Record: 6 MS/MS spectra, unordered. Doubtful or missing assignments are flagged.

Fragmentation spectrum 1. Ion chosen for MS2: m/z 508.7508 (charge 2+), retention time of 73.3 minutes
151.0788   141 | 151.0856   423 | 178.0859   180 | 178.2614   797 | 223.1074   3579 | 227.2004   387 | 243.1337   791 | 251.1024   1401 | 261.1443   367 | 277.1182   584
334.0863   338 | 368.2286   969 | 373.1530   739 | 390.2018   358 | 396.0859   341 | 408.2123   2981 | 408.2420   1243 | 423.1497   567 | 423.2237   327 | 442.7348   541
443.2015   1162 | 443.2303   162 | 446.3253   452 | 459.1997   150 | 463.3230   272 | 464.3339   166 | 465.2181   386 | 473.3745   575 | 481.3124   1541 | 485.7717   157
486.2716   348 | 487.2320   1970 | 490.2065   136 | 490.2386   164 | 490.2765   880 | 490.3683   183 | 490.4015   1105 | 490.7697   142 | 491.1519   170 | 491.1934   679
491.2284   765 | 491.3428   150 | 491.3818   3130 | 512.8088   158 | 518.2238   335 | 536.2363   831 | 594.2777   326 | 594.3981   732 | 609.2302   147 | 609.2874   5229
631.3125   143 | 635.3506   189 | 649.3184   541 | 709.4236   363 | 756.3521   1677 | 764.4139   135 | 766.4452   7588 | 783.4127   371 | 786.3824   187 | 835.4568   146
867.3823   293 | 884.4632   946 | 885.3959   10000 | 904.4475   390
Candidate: IPPDGEFEL (prob. 99%)
Assignments: y2 261.1443; y3 408.2123; y5 594.2777; b4 423.2237; b6 609.2874; b7 756.3521; b8 885.3959; y2-H2O 243.1337; y3-H2O 390.2018; b8-H2O 867.3823
Probably mixed in: SYGDILHVI/2 at m/z 508.77, with b2 251.1024; y3 368.2286; b4 423.1497; y4 481.3124; b5 536.2363; y5 594.3981; b6 649.3184; y6 709.4236; y7 766.4452; b7 786.3824

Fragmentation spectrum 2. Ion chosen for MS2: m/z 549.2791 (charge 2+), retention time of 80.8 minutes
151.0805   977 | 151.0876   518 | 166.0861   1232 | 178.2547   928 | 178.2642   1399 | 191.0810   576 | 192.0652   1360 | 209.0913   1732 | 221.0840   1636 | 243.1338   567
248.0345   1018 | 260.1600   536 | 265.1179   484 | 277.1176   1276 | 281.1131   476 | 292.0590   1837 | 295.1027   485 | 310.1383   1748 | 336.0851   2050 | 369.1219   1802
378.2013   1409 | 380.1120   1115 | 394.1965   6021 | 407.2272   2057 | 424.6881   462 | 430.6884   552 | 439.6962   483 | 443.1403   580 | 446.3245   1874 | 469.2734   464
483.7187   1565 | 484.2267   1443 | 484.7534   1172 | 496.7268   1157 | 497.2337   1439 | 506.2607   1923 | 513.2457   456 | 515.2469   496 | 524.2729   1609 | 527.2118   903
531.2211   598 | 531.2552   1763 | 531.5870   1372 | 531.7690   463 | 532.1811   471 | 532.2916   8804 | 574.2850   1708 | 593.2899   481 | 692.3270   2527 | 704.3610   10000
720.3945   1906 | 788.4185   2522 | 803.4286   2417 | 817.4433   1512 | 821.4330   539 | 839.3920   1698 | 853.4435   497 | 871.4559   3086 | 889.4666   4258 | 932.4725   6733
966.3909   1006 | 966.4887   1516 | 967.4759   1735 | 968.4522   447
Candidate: EAIQYVVEF (prob. 45%); or LEVQSFLDF (prob. 5%)
More than one sequence is compatible with the scan.
Assignments for the leading candidate: y1 166.0861; y3 394.1965; b6 704.3610; b7 803.4286; b8 932.4725; y2-H2O 277.1176
Probably mixed in: TYIQDAFQL/2 at m/z 549.78, with y2 260.1600; b2 265.1179; b3 378.2013; y3 407.2272; b4 506.2607; y5 593.2899; b6 692.3270; b7 839.3920

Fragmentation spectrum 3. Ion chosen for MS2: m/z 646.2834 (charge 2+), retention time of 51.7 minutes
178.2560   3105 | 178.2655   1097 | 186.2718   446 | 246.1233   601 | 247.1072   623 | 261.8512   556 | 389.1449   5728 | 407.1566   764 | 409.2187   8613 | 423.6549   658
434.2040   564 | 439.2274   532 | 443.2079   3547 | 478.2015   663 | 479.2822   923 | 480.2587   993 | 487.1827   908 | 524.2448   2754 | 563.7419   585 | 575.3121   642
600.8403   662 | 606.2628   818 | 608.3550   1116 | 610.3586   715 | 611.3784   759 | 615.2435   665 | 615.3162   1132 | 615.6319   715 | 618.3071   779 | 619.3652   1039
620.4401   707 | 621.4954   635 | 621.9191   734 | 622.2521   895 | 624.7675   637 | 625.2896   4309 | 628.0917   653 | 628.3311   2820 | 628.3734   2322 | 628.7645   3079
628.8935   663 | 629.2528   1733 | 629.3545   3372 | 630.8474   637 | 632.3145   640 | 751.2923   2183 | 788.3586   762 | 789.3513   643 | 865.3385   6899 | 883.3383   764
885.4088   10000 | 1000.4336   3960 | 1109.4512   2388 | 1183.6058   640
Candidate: QYDPYTDSRF (prob. 99%)
Assignments: y3 409.2187; y4 524.2448; y5 625.2896; y6 788.3586; y7 885.4088; y7^2+ 443.2079; y8 1000.4336; b3 407.1566; b7 883.3383; b9^2+ 563.7419; y7-H2O^2+ 434.2040; b3-H2O 389.1449; b4-NH3 487.1827; b6-NH3 751.2923; b7-H2O 865.3385; b9-NH3 1109.4512

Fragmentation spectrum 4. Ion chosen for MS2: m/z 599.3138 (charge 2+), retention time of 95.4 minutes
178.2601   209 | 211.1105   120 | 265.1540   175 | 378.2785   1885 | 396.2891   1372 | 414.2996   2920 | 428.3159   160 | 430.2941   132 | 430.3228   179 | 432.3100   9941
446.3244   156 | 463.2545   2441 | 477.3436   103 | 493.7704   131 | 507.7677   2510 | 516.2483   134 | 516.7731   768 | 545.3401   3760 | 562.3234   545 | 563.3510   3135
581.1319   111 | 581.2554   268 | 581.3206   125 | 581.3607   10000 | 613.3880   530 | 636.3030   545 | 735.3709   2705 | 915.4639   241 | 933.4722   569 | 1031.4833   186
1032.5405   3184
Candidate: FPEVYVPTVF (prob. 90%)
Assignments: y2 265.1540; y4 463.2545; y5 562.3234; b5 636.3030; b6 735.3709; b8 933.4722; b9 1032.5405; b8-H2O 915.4639

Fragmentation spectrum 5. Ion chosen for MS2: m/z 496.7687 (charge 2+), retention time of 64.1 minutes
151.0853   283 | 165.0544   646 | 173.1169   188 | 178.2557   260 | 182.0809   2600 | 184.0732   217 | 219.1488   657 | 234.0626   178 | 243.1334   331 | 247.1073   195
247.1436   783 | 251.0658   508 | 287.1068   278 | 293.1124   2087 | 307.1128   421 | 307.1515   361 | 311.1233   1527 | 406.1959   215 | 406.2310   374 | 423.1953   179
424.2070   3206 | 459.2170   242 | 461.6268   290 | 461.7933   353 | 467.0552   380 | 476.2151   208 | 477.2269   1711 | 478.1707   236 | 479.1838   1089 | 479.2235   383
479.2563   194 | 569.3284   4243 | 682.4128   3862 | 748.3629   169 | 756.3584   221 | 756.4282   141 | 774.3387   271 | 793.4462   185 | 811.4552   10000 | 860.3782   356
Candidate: VPTTGIIEY (prob. 90%)
Assignments: y1 182.0809; y2 311.1233; y3 424.2070; b6 569.3284; b7 682.4128; b8 811.4552; y2-H2O 293.1124; y3-H2O 406.1959; b8-H2O 793.4462; internal IE 243.1334

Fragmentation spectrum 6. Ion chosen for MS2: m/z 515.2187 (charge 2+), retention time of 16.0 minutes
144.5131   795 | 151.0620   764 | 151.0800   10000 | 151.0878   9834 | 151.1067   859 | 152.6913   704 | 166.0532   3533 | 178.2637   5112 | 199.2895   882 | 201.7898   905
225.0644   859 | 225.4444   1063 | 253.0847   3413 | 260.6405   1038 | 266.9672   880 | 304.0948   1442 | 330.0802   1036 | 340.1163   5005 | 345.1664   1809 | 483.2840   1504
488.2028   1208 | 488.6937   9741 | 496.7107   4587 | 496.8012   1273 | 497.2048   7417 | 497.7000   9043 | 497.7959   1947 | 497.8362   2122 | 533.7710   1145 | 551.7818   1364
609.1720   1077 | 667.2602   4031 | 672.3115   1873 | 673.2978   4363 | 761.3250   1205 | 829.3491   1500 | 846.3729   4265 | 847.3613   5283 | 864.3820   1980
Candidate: QPHPTESSM(+15.99) (prob. 90%)
Assignments: y1 166.0532; y2 253.0847; y3 340.1163; y6 667.2602; b8 864.3820; b3-H2O 345.1664; b6-H2O 672.3115; b6-NH3 673.2978; b8-H2O 846.3729; b8-NH3 847.3613

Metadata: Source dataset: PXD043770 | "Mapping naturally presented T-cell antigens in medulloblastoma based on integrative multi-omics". Sample: Homo sapiens. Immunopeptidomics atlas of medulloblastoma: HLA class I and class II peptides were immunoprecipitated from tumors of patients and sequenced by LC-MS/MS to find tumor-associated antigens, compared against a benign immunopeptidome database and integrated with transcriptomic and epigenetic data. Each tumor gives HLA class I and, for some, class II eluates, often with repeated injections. Digestion: none; peptides measured without protease treatment. These are CID spectra acquired on Orbitrap Fusion Lumos.